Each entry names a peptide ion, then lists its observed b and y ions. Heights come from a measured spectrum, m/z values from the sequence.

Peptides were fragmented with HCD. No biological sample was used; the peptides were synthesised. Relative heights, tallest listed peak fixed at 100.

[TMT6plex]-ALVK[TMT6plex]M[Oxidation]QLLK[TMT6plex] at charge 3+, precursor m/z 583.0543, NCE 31
• 301.2073 → 67 (b1),
• 376.2757 → 89 (y1),
• 414.2914 → 56 (b2),
• 435.8125 → 89 (b4++),
• 489.3598 → 100 (y2),
• 509.3302 → 33 (b5++),
• 513.3598 → 56 (b3),
• 573.3595 → 78 (b6++),
• 602.4438 → 67 (y3),
• 617.9015 → 44 (y6++),
• 629.9015 → 78 (b7++),
• 667.4357 → 56 (y7++),
• 686.4435 → 67 (b8++),
• 723.9777 → 67 (y8++),
• 730.5024 → 44 (y4),
• 877.5378 → 22 (y5),
• 1371.8798 → 22 (b8)

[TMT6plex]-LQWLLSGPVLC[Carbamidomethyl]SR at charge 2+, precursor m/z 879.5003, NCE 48
• 175.1190 → 31 (y1),
• 262.1510 → 12 (y2),
• 343.2543 → 83 (b1),
• 422.1816 → 8 (y3),
• 471.3128 → 100 (b2),
• 535.2657 → 6 (y4),
• 657.3922 → 50 (b3),
• 731.3868 → 6 (y6),
• 770.4763 → 32 (b4),
• 788.4083 → 7 (y7),
• 875.4404 → 9 (y8),
• 883.5603 → 11 (b5),
• 970.5923 → 6 (b6),
• 988.5244 → 7 (y9),
• 1027.6138 → 6 (b7),
• 1101.6085 → 4 (y10),
• 1287.6877 → 3 (y11),
• 1415.7463 → 1 (y12)

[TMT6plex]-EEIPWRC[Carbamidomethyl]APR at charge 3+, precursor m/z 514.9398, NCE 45
• 175.1190 → 53 (y1),
• 272.1717 → 15 (y2),
• 343.2088 → 7 (y3),
• 359.2128 → 41 (b1),
• 423.2136 → 13 (y6++),
• 471.7400 → 11 (y7++),
• 488.2554 → 100 (b2),
• 503.2395 → 17 (y4),
• 520.7900 → 9 (b6++),
• 528.2820 → 11 (y8++),
• 600.8053 → 4 (b7++),
• 601.3395 → 36 (b3),
• 884.4716 → 2 (b5),
• 942.4727 → 3 (y7)

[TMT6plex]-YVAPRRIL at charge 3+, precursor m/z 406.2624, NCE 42
• 132.1019 → 3 (y1),
• 327.7241 → 1 (y5++),
• 363.2427 → 2 (y6++),
• 393.2336 → 100 (b1),
• 401.2871 → 5 (y3),
• 408.7501 → 4 (b5++),
• 412.7769 → 3 (y7++),
• 492.3019 → 40 (b2),
• 563.3391 → 10 (b3),
• 654.4410 → 1 (y5)

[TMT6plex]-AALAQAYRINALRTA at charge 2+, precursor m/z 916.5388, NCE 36
• 301.2073 → 78 (b1),
• 347.2037 → 17 (y3),
• 372.2444 → 100 (b2),
• 485.3285 → 67 (b3),
• 531.3250 → 17 (y5),
• 556.3656 → 47 (b4),
• 645.3679 → 15 (y6),
• 674.3782 → 11 (y12++),
• 684.4242 → 53 (b5),
• 686.8986 → 13 (b11++),
• 743.4406 → 20 (b12++),
• 755.4613 → 38 (b6),
• 758.4519 → 20 (y7),
• 821.4911 → 73 (b13++),
• 872.0150 → 29 (b14++),
• 918.5247 → 14 (b7),
• 1074.6257 → 18 (b8),
• 1347.7491 → 13 (y12)

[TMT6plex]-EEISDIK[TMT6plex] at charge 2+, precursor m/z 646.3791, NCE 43
• 359.2128 → 57 (b1),
• 376.2757 → 59 (y1),
• 488.2554 → 100 (b2),
• 489.3598 → 73 (y2),
• 601.3395 → 21 (b3),
• 604.3867 → 12 (y3),
• 688.3715 → 12 (b4),
• 691.4188 → 22 (y4),
• 803.3984 → 76 (b5),
• 916.4825 → 9 (b6),
• 933.5454 → 6 (y6)

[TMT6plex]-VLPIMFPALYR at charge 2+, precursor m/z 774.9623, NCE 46
• 175.1190 → 41 (y1),
• 329.2386 → 100 (b1),
• 338.1823 → 8 (y2),
• 442.3227 → 51 (b2),
• 451.2664 → 4 (y3),
• 522.3035 → 2 (y4),
• 539.3754 → 8 (b3),
• 619.3562 → 19 (y5),
• 652.4595 → 32 (b4),
• 766.4246 → 7 (y6),
• 783.5000 → 23 (b5),
• 897.4651 → 8 (y7),
• 930.5684 → 7 (b6),
• 1010.5492 → 3 (y8),
• 1107.6019 → 16 (y9),
• 1220.6860 → 5 (y10)

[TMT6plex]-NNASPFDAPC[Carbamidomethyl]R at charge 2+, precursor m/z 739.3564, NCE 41
• 175.1190 → 22 (y1),
• 335.1496 → 3 (y2),
• 344.2131 → 17 (b1),
• 432.2024 → 14 (y3),
• 458.2561 → 24 (b2),
• 503.2395 → 100 (y4),
• 529.2932 → 22 (b3),
• 616.3252 → 30 (b4),
• 618.2664 → 3 (y5),
• 765.3348 → 1 (y6),
• 860.4464 → 3 (b6),
• 862.3876 → 8 (y7),
• 949.4196 → 4 (y8),
• 975.4733 → 20 (b7),
• 1020.4567 → 3 (y9),
• 1046.5105 → 3 (b8),
• 1134.4996 → 3 (y10)

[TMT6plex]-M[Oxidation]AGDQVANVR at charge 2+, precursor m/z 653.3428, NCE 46
• 175.1190 → 84 (y1),
• 274.1874 → 16 (y2),
• 377.2056 → 9 (b1),
• 388.2303 → 9 (y3),
• 448.2427 → 4 (b2),
• 459.2674 → 22 (y4),
• 505.2642 → 4 (b3),
• 558.3358 → 12 (y5),
• 620.2911 → 12 (b4),
• 686.3944 → 100 (y6),
• 748.3497 → 18 (b5),
• 801.4213 → 9 (y7),
• 847.4181 → 3 (b6),
• 858.4428 → 22 (y8),
• 929.4799 → 47 (y9)

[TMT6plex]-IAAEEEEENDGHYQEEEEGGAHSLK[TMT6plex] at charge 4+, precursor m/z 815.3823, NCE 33
• 343.2543 → 9 (b1),
• 357.2290 → 48 (y4++),
• 376.2757 → 49 (y1),
• 392.7476 → 10 (y5++),
• 414.2914 → 11 (b2),
• 421.2583 → 13 (y6++),
• 449.7690 → 27 (y7++),
• 485.3285 → 16 (b3),
• 489.3598 → 43 (y2),
• 514.2903 → 8 (y8++),
• 576.3918 → 100 (y3),
• 614.3711 → 20 (b4),
• 614.9655 → 14 (y14+++),
• 633.9727 → 17 (y15+++),
• 643.3329 → 12 (y10++),
• 672.3150 → 7 (y16+++),
• 707.8542 → 12 (y11++),
• 710.3293 → 13 (y17+++),
• 713.4507 → 31 (y4),
• 743.4137 → 28 (b5),
• 771.8835 → 13 (y12++),
• 777.3495 → 29 (b12++),
• 853.4152 → 41 (y13++),
• 858.8812 → 13 (b13++),
• 872.4563 → 22 (b6),
• 895.0458 → 6 (b22+++),
• 898.5308 → 13 (y7),
• 922.9105 → 20 (b14++),
• 972.7584 → 7 (y24+++),
• 987.4318 → 17 (b15++),
• 1001.4989 → 17 (b7),
• 1051.9530 → 10 (b16++),
• 1116.4744 → 10 (b17++),
• 1130.5415 → 15 (b8),
• 1180.9956 → 12 (b18++),
• 1238.0171 → 18 (b20++),
• 1273.5356 → 14 (b21++),
• 1359.6113 → 22 (b10),
• 1416.6328 → 16 (b11)

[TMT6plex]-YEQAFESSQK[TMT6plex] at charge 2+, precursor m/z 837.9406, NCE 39
• 376.2757 → 81 (y1),
• 393.2336 → 78 (b1),
• 504.3343 → 32 (y2),
• 522.2761 → 100 (b2),
• 591.3663 → 36 (y3),
• 650.3347 → 80 (b3),
• 678.3984 → 62 (y4),
• 721.3718 → 60 (b4),
• 807.4410 → 32 (y5),
• 868.4402 → 37 (b5),
• 954.5094 → 30 (y6),
• 997.4828 → 38 (b6),
• 1025.5465 → 25 (y7),
• 1084.5149 → 15 (b7),
• 1153.6051 → 18 (y8),
• 1171.5469 → 8 (b8),
• 1282.6477 → 16 (y9),
• 1299.6055 → 7 (b9)

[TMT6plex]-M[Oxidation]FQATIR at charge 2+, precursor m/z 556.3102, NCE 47
• 175.1190 → 100 (y1),
• 288.2030 → 14 (y2),
• 294.6768 → 5 (y5++),
• 377.2056 → 9 (b1),
• 389.2507 → 6 (y3),
• 460.2878 → 29 (y4),
• 588.3464 → 45 (y5),
• 652.3326 → 4 (b3),
• 723.3697 → 3 (b4),
• 735.4148 → 12 (y6)

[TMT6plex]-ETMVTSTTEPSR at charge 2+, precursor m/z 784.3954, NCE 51
• 175.1190 → 61 (y1),
• 262.1510 → 5 (y2),
• 359.2128 → 100 (b1),
• 460.2605 → 68 (b2),
• 488.2463 → 3 (y4),
• 589.2940 → 2 (y5),
• 591.3010 → 69 (b3),
• 690.3694 → 29 (b4),
• 777.3737 → 2 (y7),
• 791.4171 → 9 (b5),
• 878.4491 → 4 (b6)